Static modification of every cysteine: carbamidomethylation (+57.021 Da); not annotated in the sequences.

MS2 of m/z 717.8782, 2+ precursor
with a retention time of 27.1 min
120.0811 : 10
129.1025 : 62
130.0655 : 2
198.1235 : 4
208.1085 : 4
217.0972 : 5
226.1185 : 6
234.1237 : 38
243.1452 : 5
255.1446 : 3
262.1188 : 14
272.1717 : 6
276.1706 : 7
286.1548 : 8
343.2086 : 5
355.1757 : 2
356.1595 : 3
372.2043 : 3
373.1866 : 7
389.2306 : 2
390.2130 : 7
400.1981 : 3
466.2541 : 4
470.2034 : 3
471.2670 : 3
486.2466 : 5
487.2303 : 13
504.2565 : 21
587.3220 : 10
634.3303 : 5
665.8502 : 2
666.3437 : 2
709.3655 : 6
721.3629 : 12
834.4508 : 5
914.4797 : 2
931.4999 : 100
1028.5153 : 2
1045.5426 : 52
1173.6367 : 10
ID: NFKNPLSYQAPR
Confidence: 99%
Modified residues: none; Calculated mass: 1433.7415 Da; Intensity explained: 77%; Bonds covered: 9 of 11; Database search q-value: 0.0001; Measured neutral mass: 1433.742 Da; Order not fixed by the main ion series: N1-F2, P11-R12
Identified fragments: {"120.0811": "imm. F", "234.1237": "a2", "243.1452": "internal KN", "255.1446": "y2-NH3", "262.1188": "b2", "272.1717": "y2", "276.1706": "internal FK", "343.2086": "y3", "372.2043": "b3-H2O", "373.1866": "b3-NH3", "390.2130": "b3", "466.2541": "y8++", "471.2670": "y4", "486.2466": "b4-H2O", "487.2303": "b4-NH3", "504.2565": "b4", "587.3220": "y10++", "634.3303": "y5", "709.3655": "precursor-NH3++", "721.3629": "y6", "834.4508": "y7", "914.4797": "y8-NH3", "931.4999": "y8", "1028.5153": "y9-NH3", "1045.5426": "y9", "1173.6367": "y10"}

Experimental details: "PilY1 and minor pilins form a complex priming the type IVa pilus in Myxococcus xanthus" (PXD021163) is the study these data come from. Sample from Myxococcus xanthus DK 1622. Sample details: strain: DK1622 derivative. Proteolysis was carried out with trypsin. Which instrument? Q Exactive.